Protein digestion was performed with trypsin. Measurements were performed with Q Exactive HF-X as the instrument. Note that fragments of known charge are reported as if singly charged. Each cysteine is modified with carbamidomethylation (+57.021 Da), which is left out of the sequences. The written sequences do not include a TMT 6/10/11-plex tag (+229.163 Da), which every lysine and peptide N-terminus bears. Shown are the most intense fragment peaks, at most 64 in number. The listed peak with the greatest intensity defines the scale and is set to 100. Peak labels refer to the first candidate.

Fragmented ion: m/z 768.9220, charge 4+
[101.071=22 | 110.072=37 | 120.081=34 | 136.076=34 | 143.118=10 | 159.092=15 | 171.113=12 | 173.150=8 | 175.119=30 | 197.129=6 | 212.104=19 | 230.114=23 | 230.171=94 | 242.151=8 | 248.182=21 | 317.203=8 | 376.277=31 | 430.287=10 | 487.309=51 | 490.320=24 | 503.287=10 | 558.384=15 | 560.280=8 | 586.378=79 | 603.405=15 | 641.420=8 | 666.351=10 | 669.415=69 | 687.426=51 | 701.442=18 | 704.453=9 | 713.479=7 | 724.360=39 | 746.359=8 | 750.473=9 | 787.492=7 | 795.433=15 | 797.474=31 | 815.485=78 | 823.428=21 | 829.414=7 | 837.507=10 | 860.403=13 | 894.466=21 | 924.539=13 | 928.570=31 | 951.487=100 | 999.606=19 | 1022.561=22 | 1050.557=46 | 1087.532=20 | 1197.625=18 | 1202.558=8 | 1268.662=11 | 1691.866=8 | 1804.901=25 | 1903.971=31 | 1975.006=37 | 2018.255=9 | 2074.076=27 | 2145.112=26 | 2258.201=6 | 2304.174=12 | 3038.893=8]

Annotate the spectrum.
175.119 [y_1 +R] | 560.280 [y_4 +QQE] | 746.359 [y_5 +W] | 860.403 [y_6 +N] | 1087.532 [y_8 +QV] | 1202.558 [y_9 +D] | 1804.901 [y_12 +NKM] | 1903.971 [y_13 +V] | 1975.006 [y_14 +A] | 2074.076 [y_15 +V] | 2145.112 [y_16 +A] | 2258.201 [y_17 +L] | 317.203 [b_1 +S] | 430.287 [b_2 +L] | 487.309 [b_3 +G] | 586.378 [b_4 +V] | 687.426 [b_5 +T] | 815.485 [b_6 +Q] | 928.570 [b_7 +L] | 999.606 [b_8 +A] | 669.415 [b_5-H2O] | 797.474 [b_6-H2O] | 558.384 [a_4] | 787.492 [a_6] | 143.118 [internal-LG-CO] | 171.113 [internal-LG] | 212.104 [internal-TQ-H2O] | 230.114 [internal-TQ] | 242.151 [internal-QL] | 101.071 [imm(Q)] | 159.092 [imm(W)] | 230.171 [tag ion]

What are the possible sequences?
SLGVTQLAVAVNKMDQVNWQQER
Posterior probability: 0.99

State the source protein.
HBS1-like protein (HBS1L, Q9Y450), residues 395 to 417.

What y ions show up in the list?
y1, y4, y5, y6, y8, y9, y12, y13, y14, y15, y16 and y17.

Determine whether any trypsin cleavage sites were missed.
It contains 1, located after K13.